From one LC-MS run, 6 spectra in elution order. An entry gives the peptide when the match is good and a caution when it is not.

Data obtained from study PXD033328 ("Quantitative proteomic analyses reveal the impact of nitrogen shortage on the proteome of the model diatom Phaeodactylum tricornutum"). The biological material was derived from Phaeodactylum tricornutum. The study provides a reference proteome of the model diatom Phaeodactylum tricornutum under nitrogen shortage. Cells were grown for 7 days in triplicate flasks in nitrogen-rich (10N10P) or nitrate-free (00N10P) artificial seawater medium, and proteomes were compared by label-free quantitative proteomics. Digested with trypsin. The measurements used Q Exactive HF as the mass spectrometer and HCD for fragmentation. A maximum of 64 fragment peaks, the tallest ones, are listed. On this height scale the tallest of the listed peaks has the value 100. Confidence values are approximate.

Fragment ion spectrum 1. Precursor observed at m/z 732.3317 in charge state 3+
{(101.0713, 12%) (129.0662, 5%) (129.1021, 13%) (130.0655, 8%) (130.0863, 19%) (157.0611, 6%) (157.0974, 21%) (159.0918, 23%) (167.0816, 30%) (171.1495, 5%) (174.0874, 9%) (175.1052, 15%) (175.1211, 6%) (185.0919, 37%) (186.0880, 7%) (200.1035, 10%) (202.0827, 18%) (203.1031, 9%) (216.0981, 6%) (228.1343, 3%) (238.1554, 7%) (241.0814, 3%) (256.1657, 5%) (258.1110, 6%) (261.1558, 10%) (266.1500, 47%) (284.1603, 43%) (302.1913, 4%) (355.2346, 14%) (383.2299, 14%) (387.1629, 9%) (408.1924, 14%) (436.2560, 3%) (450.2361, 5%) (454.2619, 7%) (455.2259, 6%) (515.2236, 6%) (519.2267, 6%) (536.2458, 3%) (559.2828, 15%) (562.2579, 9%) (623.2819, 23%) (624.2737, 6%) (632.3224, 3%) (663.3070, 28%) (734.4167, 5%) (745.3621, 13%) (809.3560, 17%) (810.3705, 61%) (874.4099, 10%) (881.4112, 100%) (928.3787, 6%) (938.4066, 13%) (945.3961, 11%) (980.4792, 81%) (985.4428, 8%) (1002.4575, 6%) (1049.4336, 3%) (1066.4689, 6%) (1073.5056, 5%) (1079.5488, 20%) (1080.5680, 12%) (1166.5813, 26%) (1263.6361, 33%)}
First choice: NSGQQGSTANLAQEWSQM[Oxidation]NK
Confidence: confident
Modified residues: oxidation on M18
Peak annotations: y2 261.1558, y3 408.1924, y4 536.2458, y5 623.2819, y6 809.3560, y7 938.4066, y8 1066.4689, b2 202.0827, b4 387.1629, b5 515.2236, b10 945.3961, y1-H2O 129.1021, y1-NH3 130.0863, y4-NH3 519.2267, y5-CH4SO 559.2828, y6-CH4SO 745.3621, y7-CH4SO 874.4099, y8-NH3 1049.4336, y9-CH4SO 1073.5056, b10-NH3 928.3787, a2 174.0874, immonium Q 101.0713, immonium W 159.0918

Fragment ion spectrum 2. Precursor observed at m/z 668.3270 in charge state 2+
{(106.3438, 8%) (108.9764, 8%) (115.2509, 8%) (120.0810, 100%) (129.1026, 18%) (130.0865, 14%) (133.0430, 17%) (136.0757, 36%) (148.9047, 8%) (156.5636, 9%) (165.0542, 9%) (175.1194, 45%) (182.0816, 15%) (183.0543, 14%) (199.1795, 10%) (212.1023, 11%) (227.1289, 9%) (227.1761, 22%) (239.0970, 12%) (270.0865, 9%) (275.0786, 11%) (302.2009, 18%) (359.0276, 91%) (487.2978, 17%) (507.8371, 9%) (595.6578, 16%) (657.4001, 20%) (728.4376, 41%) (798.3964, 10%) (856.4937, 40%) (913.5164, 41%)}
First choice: FDC[Carbamidomethyl]GGAAAVLGAAR
Confidence: fairly confident
Modified residues: carbamidomethylation on C3
Peak annotations: y1 175.1194, y5 487.2978, y7 657.4001, y8 728.4376, y10 856.4937, y11 913.5164, internal C[Carbamidomethyl]GG 275.0786, immonium F 120.0810, immonium C(cam) 133.0430

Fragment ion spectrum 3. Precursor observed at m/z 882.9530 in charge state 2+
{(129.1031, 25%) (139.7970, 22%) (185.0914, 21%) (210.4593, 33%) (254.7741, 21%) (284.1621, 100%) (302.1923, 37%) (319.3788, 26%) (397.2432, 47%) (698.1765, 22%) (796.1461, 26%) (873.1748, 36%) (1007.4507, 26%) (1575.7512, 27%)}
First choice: SPVIIQVSNGGGSFM[Oxidation]AGK
Confidence: tentative
Peak annotations: b2 185.0914, b3 284.1621, b4 397.2432, y1-H2O 129.1031

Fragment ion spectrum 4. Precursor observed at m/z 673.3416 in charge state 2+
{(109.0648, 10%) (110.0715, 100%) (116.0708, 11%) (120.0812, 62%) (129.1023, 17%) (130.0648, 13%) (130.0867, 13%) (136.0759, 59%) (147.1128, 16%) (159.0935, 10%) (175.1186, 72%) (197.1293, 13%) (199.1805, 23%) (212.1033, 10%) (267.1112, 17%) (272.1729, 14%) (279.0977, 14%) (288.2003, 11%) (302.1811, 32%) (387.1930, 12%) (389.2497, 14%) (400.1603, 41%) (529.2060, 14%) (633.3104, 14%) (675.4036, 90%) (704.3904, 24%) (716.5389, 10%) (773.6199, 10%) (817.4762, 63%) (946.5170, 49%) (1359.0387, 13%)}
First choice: DFHEISVETLR
Confidence: confident
Modified residues: none
Peak annotations: y1 175.1186, y2 288.2003, y3 389.2497, y6 704.3904, y7 817.4762, y8 946.5170, b3 400.1603, b4 529.2060, immonium H 110.0715, immonium F 120.0812

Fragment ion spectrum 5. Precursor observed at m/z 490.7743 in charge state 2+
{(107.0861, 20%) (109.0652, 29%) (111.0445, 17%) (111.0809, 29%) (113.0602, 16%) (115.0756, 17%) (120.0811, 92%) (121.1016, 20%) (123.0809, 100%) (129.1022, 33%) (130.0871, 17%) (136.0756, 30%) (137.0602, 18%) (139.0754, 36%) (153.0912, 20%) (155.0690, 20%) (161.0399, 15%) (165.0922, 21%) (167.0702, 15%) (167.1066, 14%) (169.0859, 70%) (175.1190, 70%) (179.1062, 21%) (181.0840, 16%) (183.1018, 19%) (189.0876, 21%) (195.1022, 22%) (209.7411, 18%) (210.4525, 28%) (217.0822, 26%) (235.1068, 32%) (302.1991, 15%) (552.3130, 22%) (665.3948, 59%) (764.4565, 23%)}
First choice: TDVLTYLR
Confidence: fairly confident
Modified residues: none
Peak annotations: y1 175.1190, y4 552.3130, y5 665.3948, y6 764.4565, b2 217.0822, a2 189.0876, immonium Y 136.0756

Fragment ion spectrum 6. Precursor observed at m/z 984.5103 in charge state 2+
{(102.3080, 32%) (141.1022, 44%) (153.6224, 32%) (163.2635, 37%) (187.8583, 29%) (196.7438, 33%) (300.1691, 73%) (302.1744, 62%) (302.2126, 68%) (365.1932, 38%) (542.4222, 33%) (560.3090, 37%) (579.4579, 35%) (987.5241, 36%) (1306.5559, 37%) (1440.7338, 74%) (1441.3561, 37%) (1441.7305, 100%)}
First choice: IWLDPNEINEIALANSR
Confidence: fairly confident
Modified residues: none
Peak annotations: y5 560.3090, y9 987.5241, y13 1440.7338, b2 300.1691, y13 iso1 1441.7305